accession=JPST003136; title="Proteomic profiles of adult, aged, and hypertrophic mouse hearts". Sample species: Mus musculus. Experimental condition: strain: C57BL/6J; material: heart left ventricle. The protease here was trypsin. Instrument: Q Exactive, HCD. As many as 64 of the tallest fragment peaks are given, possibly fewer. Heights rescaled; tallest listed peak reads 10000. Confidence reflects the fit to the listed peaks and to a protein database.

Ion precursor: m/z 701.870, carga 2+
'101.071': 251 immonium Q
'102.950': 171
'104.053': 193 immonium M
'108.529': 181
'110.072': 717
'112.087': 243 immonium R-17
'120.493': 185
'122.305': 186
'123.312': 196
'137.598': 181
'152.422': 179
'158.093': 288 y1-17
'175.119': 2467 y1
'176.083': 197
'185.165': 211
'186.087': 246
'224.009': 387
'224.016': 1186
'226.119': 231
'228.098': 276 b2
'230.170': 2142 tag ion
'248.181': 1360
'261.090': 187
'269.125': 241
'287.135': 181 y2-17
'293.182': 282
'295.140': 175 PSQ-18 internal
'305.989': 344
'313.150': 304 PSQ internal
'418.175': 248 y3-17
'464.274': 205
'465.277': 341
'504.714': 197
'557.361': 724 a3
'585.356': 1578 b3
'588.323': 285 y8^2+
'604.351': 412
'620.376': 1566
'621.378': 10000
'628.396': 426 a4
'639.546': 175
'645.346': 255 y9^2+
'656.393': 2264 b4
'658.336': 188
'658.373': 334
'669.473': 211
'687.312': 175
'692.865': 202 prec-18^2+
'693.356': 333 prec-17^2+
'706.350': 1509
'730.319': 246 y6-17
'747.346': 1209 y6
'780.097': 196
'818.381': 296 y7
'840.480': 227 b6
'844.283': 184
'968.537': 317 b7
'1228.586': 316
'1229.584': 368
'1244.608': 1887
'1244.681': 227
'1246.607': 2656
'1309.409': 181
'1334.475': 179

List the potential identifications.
{"(ac)-ANK(tmt)APSQMER": 0.99}

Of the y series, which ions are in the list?
y1, y6, y7, y8 and y9.

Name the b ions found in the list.
b2, b3, b4, b6 and b7.

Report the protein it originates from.
Protein S100-A9 (S100a9, P31725), residues 2 to 11.